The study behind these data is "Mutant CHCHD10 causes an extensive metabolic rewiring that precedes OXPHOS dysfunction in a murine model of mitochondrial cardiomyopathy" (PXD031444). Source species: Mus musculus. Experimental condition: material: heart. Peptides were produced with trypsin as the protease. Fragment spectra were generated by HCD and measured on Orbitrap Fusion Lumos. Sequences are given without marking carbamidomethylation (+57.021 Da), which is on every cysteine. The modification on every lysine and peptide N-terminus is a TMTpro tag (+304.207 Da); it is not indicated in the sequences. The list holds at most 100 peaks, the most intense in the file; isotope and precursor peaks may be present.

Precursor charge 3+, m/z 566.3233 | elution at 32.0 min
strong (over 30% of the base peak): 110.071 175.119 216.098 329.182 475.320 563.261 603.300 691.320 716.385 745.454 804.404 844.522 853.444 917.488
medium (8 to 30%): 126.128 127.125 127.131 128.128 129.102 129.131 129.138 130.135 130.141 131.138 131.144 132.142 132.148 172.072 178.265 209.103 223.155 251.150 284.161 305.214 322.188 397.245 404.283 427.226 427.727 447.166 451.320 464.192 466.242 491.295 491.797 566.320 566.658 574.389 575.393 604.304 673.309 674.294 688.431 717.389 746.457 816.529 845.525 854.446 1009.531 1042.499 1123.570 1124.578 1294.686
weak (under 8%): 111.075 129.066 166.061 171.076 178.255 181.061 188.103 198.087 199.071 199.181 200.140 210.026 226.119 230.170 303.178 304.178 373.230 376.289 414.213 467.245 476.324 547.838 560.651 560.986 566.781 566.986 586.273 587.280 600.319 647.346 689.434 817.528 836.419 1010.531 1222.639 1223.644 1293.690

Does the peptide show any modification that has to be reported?
None.

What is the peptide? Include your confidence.
VAVNGVHLHYQR - almost certain

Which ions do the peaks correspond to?
imm. H (110.07) | imm. H iso1 (111.08) | reporter ion (126.13) | reporter ion (127.13) | reporter ion (127.13) | reporter ion (128.13) | reporter ion (129.13) | reporter ion (129.14) | reporter ion (130.14) | reporter ion (130.14) | reporter ion (131.14) | reporter ion (131.14) | reporter ion (132.14) | reporter ion (132.15) | NG internal (172.07) | y1 (175.12) | HL-CO internal (223.16) | HL internal (251.15) | y2 (303.18) | cleaved tag (305.21) | a1 (376.29) | b1 (404.28) | LHY internal (414.21) | y6 2+ (427.23) | y6 2+ iso1 (427.73) | y3 (466.24) | y3 iso1 (467.25) | b2 (475.32) | b2 iso1 (476.32) | b7 2+ (491.30) | b7 2+ iso1 (491.80) | b8 2+ (547.84) | precursor-NH3 3+ (560.65) | precursor-NH3 3+ iso1 (560.99) | b3 (574.39) | b3 iso1 (575.39) | y4-NH3 (586.27) | y4-NH3 iso1 (587.28) | y4 (603.30) | y4 iso1 (604.30) | y11 2+ (647.35) | b4 (688.43) | b4 iso1 (689.43) | y5 (716.39) | y5 iso1 (717.39) | b5 (745.45) | b5 iso1 (746.46) | a6 (816.53) | a6 iso1 (817.53) | y6-NH3 (836.42) | b6 (844.52) | b6 iso1 (845.53) | y6 (853.44) | y6 iso1 (854.45) | y8 (1009.53) | y8 iso1 (1010.53) | y9 (1123.57) | y9 iso1 (1124.58) | y10 (1222.64) | y10 iso1 (1223.64) | y11 (1293.69) | y11 iso1 (1294.69)

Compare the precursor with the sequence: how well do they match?
Taking 566.3237 as the calculated m/z, the error equals -0.8 ppm.

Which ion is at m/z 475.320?
The ion b2 accounts for m/z 475.320: the first 2 residues (VA), charge 1+.

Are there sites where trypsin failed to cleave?
Count: 0.

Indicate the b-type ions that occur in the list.
b1, b2, b3, b4, b5, b6, b7 and b8.